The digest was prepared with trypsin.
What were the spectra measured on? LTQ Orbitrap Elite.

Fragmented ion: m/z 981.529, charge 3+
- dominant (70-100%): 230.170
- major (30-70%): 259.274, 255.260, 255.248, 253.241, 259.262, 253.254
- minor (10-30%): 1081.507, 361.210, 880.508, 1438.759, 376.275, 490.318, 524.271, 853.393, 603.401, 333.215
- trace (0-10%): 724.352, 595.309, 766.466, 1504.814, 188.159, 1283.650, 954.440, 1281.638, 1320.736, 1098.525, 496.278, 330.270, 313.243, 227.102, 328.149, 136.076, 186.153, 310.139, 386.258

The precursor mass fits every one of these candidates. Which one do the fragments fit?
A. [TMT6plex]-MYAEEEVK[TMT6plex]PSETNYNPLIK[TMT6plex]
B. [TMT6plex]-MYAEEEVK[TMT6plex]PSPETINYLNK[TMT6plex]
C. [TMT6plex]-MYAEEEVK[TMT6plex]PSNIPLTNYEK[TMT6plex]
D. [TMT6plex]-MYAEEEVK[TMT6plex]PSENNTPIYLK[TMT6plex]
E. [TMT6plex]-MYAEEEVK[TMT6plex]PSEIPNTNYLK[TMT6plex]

Answer: B

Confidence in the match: 0.99
Explained peaks:
* 136.08 = immonium Y
* 230.17 = tag ion
* 310.14 = PET-18 internal
* 328.15 = PET internal
* 333.22 = a1
* 361.21 = b1
* 376.28 = y1
* 490.32 = y2
* 496.28 = a2
* 524.27 = b2
* 595.31 = b3
* 603.40 = y3
* 724.35 = b4
* 766.47 = y4
* 853.39 = b5
* 880.51 = y5
* 1081.51 = b7
* 1320.74 = y9
* 1438.76 = b8
* 1504.81 = y11